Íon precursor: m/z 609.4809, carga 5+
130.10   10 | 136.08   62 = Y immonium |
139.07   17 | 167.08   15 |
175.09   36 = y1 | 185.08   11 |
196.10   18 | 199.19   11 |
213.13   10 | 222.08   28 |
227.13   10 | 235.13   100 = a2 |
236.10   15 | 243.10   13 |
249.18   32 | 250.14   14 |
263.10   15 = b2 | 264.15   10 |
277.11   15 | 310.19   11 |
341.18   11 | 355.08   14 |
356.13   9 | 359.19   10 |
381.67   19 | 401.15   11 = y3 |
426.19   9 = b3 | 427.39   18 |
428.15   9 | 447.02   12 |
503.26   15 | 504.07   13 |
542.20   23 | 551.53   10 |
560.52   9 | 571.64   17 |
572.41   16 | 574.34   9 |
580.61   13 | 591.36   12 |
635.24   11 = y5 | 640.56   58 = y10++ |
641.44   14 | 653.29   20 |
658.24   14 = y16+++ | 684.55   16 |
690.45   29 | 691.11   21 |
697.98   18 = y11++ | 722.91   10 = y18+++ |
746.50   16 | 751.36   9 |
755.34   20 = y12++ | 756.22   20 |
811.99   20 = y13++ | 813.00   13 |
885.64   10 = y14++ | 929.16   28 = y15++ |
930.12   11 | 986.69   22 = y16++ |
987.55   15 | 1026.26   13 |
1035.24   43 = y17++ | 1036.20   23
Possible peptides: {"DFYLATS(+79.97)PPDSFLDDHHLTRPHPER": 0.85, "DFYLAT(+79.97)SPPDSFLDDHHLTRPHPER": 0.10}
PTMs: phosphorylation on S7
Monoisotopic mass: 3042.3661 Da
Precursor error: +0.6 ppm
Protein match: 5'-AMP-activated protein kinase catalytic subunit alpha-1 (Prkaa1, Q5EG47)
Location: 350-374

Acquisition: Source organism: Mus musculus. MS used: Orbitrap Fusion Lumos. MS2 resolution: low (0.5 m/z tolerance).